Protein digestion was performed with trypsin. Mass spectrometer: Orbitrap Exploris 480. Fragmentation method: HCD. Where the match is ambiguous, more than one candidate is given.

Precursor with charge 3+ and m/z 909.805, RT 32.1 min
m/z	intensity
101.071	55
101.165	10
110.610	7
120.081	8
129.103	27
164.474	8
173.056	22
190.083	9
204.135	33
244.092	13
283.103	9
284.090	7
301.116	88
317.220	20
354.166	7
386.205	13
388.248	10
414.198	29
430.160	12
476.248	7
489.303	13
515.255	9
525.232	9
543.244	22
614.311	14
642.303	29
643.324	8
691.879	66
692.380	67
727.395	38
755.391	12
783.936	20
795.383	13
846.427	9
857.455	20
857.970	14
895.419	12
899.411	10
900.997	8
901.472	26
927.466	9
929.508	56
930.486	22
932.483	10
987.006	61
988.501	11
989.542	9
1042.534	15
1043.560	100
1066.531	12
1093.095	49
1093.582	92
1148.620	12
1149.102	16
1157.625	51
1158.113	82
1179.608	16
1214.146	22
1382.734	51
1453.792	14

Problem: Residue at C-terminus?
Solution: Lysine (K)

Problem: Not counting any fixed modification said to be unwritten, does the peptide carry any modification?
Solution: None.

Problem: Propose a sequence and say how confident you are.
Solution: GDQIEVLDGSFLAPGSRPNGEVTALGK (99%)

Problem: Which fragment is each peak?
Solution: y2 204.135, y3 317.220, y5 489.303, y14 1382.734, y14 2+ 691.879, y15 1453.792, y15 2+ 727.395, y16 2+ 783.936, y17 2+ 857.455, y18 2+ 900.997, y19 2+ 929.508, y20 2+ 987.006, y21 2+ 1043.560, y22 2+ 1093.095, y23 2+ 1157.625, y24 2+ 1214.146, b2 173.056, b3 301.116, b4 414.198, b5 543.244, b6 642.303, b7 755.391, y1-H2O 129.103, y23-H2O 2+ 1148.620, y23-NH3 2+ 1149.102, b3-H2O 283.103, b3-NH3 284.090, b5-H2O 525.232, a4 386.205, internal DQ 244.092, imm Q 101.071, imm F 120.081, y14 2+ isotope 692.380

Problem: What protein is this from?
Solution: Fumarylacetoacetate (FAA) hydrolase family (DEACI_1397, A0A8S0W7S2), residues 19 to 45.

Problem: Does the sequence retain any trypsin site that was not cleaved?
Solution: No.

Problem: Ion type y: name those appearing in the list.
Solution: y2, y3, y5, y14, y15, y16, y17, y18, y19, y20, y21, y22, y23 and y24.

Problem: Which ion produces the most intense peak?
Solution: It is y21 2+ at m/z 1043.560: the last 21 residues (LDGSFLAPGSRPNGEVTALGK), charge 2+.